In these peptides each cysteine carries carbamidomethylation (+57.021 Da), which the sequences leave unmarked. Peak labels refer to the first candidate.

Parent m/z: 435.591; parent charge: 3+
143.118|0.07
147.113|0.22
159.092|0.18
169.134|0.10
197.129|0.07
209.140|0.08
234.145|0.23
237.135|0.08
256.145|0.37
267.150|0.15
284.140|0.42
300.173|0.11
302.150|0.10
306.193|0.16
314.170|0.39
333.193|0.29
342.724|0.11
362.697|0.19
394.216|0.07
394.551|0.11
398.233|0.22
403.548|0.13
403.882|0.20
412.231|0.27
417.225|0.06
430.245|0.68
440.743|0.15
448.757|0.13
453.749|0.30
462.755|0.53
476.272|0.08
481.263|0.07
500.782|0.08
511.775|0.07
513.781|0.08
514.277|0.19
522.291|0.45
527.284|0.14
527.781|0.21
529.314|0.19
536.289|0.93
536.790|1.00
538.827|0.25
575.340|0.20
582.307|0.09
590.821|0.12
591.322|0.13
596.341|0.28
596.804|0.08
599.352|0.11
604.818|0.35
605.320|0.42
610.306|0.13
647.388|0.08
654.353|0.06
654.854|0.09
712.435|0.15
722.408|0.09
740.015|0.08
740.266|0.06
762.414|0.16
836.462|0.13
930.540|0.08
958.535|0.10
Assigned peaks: 147.113 (y1 +K), 234.145 (y2 +S), 538.827 (y9(2+)), 596.341 (y10(2+) +D), 599.352 (b5), 712.435 (b6 +L)
Proposed sequence: LDTRLLYPVSK
Match confidence: fairly confident, 90%
Calculated mass: 1303.7500 Da | Explained intensity: 10% | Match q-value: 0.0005 | Neutral mass: 1303.751 Da | Residues whose order the peaks leave open: T3-L5, Y7-V9

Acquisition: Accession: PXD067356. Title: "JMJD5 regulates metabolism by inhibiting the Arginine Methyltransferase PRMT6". Organisms in this study: Homo sapiens and Mus musculus. The sample: genotype: JMJD5 wild type. The digesting enzyme was trypsin. Instrument used: Orbitrap Fusion Lumos. Fragmentation used: HCD.